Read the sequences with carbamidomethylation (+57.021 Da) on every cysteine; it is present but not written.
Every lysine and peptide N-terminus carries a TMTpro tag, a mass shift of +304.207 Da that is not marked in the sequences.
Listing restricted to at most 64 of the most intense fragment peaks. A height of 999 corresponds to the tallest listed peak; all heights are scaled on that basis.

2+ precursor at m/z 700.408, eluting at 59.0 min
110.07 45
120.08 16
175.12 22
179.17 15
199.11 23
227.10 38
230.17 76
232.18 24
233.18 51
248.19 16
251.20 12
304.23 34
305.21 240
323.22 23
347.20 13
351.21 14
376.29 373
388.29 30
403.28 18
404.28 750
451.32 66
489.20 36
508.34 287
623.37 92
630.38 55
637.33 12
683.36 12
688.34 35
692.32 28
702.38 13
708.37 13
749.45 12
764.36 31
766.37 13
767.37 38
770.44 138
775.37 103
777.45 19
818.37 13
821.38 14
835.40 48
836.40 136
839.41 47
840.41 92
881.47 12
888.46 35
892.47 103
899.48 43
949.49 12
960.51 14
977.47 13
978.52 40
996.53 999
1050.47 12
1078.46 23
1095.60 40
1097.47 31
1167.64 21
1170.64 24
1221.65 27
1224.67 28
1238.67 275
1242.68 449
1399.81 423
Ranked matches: {"VPEFDGK": "99%"}
Calculated monoisotopic mass: 1398.8004 Da
Matched intensity: 65%
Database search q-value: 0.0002
From protein: [Pyruvate dehydrogenase [acetyl-transferring]]-phosphatase 1, mitochondrial (Pdp1, O88483)
Organism: Rattus norvegicus
Neutral mass: 1398.801 Da
Peaks accounted for: y1 (451.32); y2 (508.34); y3 (623.37); y4 (770.44); y5 (899.48); y6 (996.53); b1 (404.28); b3 (630.38); b4 (777.45); b5 (892.47); b6 (949.49); y5-H2O (881.47); y6-H2O (978.52); a1 (376.29); a4 (749.45); p (1399.81); internal-PE-CO (199.11); internal-PE (227.10); internal-PEFD (489.20); imm. F (120.08); whole tag (305.21)

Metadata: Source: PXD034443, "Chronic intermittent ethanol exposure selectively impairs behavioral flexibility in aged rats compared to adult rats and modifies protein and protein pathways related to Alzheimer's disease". Sample: Rattus norvegicus. The sample: material: hippocampus; time: aged (70 weeks old at start); tmt mix: ethanol gavage and water gavage rats; fraction: 1. Enzymatic digestion was performed using trypsin. Source instrument: Q Exactive HF.